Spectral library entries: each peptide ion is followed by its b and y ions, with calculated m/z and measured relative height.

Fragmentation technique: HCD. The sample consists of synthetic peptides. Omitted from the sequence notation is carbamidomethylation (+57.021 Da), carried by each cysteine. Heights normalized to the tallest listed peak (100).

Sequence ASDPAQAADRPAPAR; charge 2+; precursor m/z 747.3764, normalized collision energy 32
159.076(1) <b2>
175.119(4) <y1>
343.209(1) <y3>
442.193(1) <b5>
511.299(5) <y5>
562.302(1) <y11++>
570.252(1) <b6>
610.828(100) <y12++>
641.289(1) <b7>
667.400(5) <y6>
668.342(1) <y13++>
827.353(1) <b9>
983.454(1) <b10>
1319.634(1) <b14>

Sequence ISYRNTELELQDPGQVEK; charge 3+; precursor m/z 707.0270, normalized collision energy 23
147.113(5) <y1>
201.123(4) <b2>
276.155(10) <y2>
329.182(12) <y6++>
375.224(9) <y3>
386.695(4) <y7++>
432.714(12) <b7++>
450.725(10) <y8++>
489.256(10) <b8++>
503.282(1) <y4>
507.267(20) <y9++>
520.288(1) <b4>
553.777(68) <b9++>
560.304(4) <y5>
571.788(3) <y10++>
610.320(32) <b10++>
628.330(4) <y11++>
634.331(1) <b5>
657.357(100) <y6>
674.349(20) <b11++>
731.862(27) <b12++>
735.378(3) <b6>
772.384(66) <y7>
864.421(29) <b7>
872.929(4) <b15++>
900.442(50) <y8>
922.463(5) <b16++>
959.979(4) <y16++>
977.505(22) <b8>
986.984(1) <b17++>
1003.495(3) <y17++>
1013.526(20) <y9>
1106.548(53) <b9>
1142.569(8) <y10>
1219.632(15) <b10>
1255.653(1) <y11>
1347.690(2) <b11>
1462.717(4) <b12>

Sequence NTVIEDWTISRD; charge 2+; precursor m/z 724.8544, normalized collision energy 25
134.045(1) <y1>
216.098(51) <b2>
290.146(6) <y2>
315.166(56) <b3>
377.178(21) <y3>
428.250(19) <b4>
490.262(11) <y4>
557.293(5) <b5>
567.775(2) <y9++>
591.310(22) <y5>
617.309(5) <y10++>
658.336(2) <b11++>
667.833(1) <y11++>
672.320(4) <b6>
777.389(22) <y6>
858.399(3) <b7>
892.416(34) <y7>
959.447(2) <b8>
1021.458(73) <y8>
1072.531(1) <b9>
1134.543(100) <y9>
1233.611(31) <y10>

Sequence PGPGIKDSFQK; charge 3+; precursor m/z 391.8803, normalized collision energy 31
147.113(72) <y1>
155.081(96) <b2>
252.134(6) <b3>
275.171(17) <y2>
309.156(85) <b4>
333.184(11) <b7++>
376.701(14) <y6++>
422.240(63) <y3>
450.235(7) <b9++>
461.753(15) <y8++>
509.272(47) <y4>
510.280(73) <y9++>
538.790(100) <y10++>
624.299(89) <y5>
752.394(49) <y6>
865.478(7) <y7>
922.499(24) <y8>

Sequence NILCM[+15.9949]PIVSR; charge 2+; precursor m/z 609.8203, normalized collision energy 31
175.119(7) <y1>
228.134(75) <b2>
262.151(18) <y2>
286.182(3) <y5++>
341.218(24) <b3>
359.699(4) <y6++>
361.219(14) <y3>
439.715(17) <y7++>
474.303(3) <y4>
496.257(13) <y8++>
501.249(10) <b4>
552.799(1) <y9++>
571.356(100) <y5>
648.284(1) <b5>
718.392(41) <y6>
878.422(68) <y7>
991.506(78) <y8>

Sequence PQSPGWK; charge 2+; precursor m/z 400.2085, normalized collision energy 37
147.113(76) <y1>
226.119(82) <b2>
244.137(3) <y4++>
313.151(32) <b3>
333.192(43) <y2>
390.214(32) <y3>
467.225(5) <b5>
487.266(100) <y4>
574.298(37) <y5>
702.357(11) <y6>

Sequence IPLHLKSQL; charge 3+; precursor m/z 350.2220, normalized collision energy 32
132.102(37) <y1>
211.144(44) <b2>
347.193(10) <y3>
363.219(100) <y6++>
419.761(26) <y7++>
461.287(38) <b4>
468.287(20) <y8++>
475.287(84) <y4>
588.372(64) <y5>
725.430(73) <y6>
838.515(8) <y7>

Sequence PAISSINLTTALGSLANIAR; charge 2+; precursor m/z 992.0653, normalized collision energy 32
169.097(100) <b2>
175.119(13) <y1>
246.156(12) <y2>
282.181(54) <b3>
359.240(5) <y3>
369.213(34) <b4>
456.245(30) <b5>
473.283(12) <y4>
544.320(13) <y5>
569.329(8) <b6>
657.404(9) <y6>
683.372(22) <b7>
744.436(16) <y7>
796.456(20) <b8>
801.458(66) <y8>
897.504(5) <b9>
914.542(41) <y9>
985.579(42) <y10>
998.552(2) <b10>
1069.589(5) <b11>
1086.627(61) <y11>
1182.673(3) <b12>
1187.674(92) <y12>
1300.758(36) <y13>
1414.801(78) <y14>
1510.848(2) <b16>
1527.885(18) <y15>
1614.917(16) <y16>
1701.949(18) <y17>
1815.033(2) <y18>